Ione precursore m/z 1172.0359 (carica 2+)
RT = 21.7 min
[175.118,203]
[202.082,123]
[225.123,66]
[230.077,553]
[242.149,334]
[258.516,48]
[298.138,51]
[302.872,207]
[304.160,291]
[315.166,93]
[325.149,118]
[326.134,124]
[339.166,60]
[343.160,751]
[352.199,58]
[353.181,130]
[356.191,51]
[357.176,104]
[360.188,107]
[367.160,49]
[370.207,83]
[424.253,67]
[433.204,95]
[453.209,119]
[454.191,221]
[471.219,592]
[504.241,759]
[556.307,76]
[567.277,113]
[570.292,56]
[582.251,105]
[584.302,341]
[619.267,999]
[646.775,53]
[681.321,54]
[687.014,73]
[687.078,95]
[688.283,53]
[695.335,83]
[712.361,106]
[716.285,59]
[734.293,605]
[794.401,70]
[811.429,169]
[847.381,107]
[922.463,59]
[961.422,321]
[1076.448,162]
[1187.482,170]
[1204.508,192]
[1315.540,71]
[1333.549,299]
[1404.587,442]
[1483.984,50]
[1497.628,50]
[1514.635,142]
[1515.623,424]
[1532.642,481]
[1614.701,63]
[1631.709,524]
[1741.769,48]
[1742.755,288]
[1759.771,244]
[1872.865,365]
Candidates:
#1 NDLQLQVQAEQDNLN(deam)DAEER (confidence 99%)
Monoisotopic mass: 2342.0622 Da | Precursor error: -2.1 ppm | Intensity explained: 89% | Protein match: Myosin-6 (Myh6, Q02566) | Position in protein: 887-906 | Organism: Mus musculus | Precursor neutral mass: 2342.057 Da
Annotated peaks: 175.118 [y1]; 202.082 [a2]; 230.077 [b2]; 242.149 [int. LQ]; 304.160 [y2]; 315.166 [a3]; 325.149 [b3-H2O]; 326.134 [b3-NH3]; 343.160 [b3]; 356.191 [int. QVQ]; 357.176 [int. DLQ]; 370.207 [int. QLQ]; 433.204 [y3]; 453.209 [b4-H2O]; 454.191 [b4-NH3]; 471.219 [b4]; 504.241 [y4]; 556.307 [a5]; 567.277 [b5-NH3]; 584.302 [b5]; 619.267 [y5]; 695.335 [b6-NH3]; 712.361 [b6]; 716.285 [y6-H2O]; 734.293 [y6]; 794.401 [b7-NH3]; 811.429 [b7]; 847.381 [y7]; 922.463 [b8-NH3]; 961.422 [y8]; 1076.448 [y9]; 1187.482 [y10-NH3]; 1204.508 [y10]; 1315.540 [y11-H2O]; 1333.549 [y11]; 1404.587 [y12]; 1514.635 [y13-H2O]; 1515.623 [y13-NH3]; 1532.642 [y13]; 1631.709 [y14]; 1741.769 [y15-H2O]; 1742.755 [y15-NH3]; 1759.771 [y15]; 1872.865 [y16]

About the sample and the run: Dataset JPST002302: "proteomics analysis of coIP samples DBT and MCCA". The sample was obtained from Mus musculus. Sample conditions: treatment: anti-MCCA antibody pull-down. Cleavage enzyme: trypsin. Instrument used: Q Exactive. Fragmentation used: HCD.